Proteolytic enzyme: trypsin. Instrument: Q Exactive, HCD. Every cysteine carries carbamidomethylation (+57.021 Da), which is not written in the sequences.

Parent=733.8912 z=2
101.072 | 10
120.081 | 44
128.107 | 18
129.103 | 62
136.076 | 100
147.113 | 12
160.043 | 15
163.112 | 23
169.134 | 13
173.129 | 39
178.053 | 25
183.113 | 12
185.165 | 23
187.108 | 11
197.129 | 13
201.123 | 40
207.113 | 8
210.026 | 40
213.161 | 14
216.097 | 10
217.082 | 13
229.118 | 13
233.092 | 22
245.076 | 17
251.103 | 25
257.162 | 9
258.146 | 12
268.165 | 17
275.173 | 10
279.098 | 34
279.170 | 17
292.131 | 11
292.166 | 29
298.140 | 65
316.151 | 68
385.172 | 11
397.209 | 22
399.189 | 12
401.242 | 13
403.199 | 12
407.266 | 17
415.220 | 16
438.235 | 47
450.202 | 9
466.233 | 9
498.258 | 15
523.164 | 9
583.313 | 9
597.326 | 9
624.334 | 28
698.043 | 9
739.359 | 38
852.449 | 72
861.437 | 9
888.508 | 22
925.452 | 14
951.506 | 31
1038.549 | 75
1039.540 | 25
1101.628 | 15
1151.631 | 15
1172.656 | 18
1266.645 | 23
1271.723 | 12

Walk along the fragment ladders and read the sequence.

The precursor sits at m/z 733.8912 with charge 2+, so the neutral mass is 1465.768 Da.

Start at 19.018 (water plus a proton) and follow the y series from the C-terminus:
y1 147.113: +128.095 = K
y2 275.173: +128.060 = Q
y3 438.235: +163.062 = Y
y? 624.334: +186.099 = a gap, perhaps W, or S + V
y? 739.359: +115.025 = D
y? 852.449: +113.090 = L/I
y? 951.506: +99.057 = V
y? 1038.549: +87.043 = S
y? 1151.631: +113.082 = L/I
y? 1266.645: +115.014 = D
From: last y ion; to: whole peptide (MH+); difference: 200.13 = a gap, perhaps L/I + S, or T + V

Reading from the N-terminal end, the b series starts at a proton (1.007):
b2 201.123: +200.116 = a gap, perhaps L/I + S, or T + V
b3 316.151: +115.028 = D

Together the steps give (200.116 Da)DLSVLD(186.099 Da)YQK, with each open stretch written as its mass. L is written for L/I.

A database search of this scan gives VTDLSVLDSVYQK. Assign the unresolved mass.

200.116: VT, 200.116 by calculation
186.099: SV, 186.100 by calculation
Calculated mass 1465.766 Da; observed 1465.768 Da.

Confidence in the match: high, 99%
Peak labels:
* 136.08 = Y immonium
* 1038.55 = y9
* 852.45 = y7
* 316.15 = b3
* 298.14 = b3-H2O
* 129.10 = y1-H2O
* 438.24 = y3
* 201.12 = b2
* 173.13 = a2
* 739.36 = y6
* 951.51 = y8
* 624.33 = y5
* 1266.65 = y11
* 185.17 = int. VL-CO
* 415.22 = int. DLSV
* 1151.63 = y10
* 498.26 = b5-H2O
* 213.16 = int. VL
* 217.08 = int. TD
* 229.12 = int. DL
* 258.15 = y2-NH3
* 147.11 = y1
* 183.11 = b2-H2O
* 187.11 = int. SV
* 292.13 = int. YQ
* 101.07 = Q immonium
* 275.17 = y2
* 597.33 = b6-H2O
* 257.16 = y2-H2O
Probably co-isolated: VPVANVSVVDLTVR/2 at m/z 734.43, with b2 197.13, y8 888.51, y10 1101.63, y11 1172.66, y12 1271.72